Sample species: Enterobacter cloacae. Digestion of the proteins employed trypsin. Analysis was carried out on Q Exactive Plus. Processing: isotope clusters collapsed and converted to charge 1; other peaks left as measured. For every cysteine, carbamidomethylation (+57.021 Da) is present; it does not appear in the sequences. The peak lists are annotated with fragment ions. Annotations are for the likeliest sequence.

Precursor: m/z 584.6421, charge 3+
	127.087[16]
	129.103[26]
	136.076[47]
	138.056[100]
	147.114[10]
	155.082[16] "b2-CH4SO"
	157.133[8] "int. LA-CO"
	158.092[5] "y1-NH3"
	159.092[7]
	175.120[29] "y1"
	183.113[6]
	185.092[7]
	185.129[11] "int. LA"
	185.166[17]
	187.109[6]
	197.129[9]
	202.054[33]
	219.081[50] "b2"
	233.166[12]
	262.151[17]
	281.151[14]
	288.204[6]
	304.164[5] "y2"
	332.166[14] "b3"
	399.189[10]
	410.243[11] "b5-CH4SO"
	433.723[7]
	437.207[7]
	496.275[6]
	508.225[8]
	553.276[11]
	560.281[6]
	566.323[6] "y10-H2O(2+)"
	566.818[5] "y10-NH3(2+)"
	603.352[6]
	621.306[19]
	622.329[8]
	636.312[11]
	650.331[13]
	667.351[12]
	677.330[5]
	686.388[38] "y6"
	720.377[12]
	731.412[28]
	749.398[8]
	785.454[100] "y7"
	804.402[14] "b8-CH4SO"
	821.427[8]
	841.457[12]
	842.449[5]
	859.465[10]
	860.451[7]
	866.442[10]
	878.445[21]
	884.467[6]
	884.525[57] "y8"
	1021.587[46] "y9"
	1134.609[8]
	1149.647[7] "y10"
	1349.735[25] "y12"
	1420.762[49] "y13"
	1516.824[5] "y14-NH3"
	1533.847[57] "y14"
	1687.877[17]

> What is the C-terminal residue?
Arginine, symbol R.

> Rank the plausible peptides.
AM(ox)LAAEQHVVTPALER - very high

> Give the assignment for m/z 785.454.
Peak m/z 785.454 -> y7: the last 7 residues (VTPALER), charge 1+.

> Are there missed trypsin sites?
None were missed.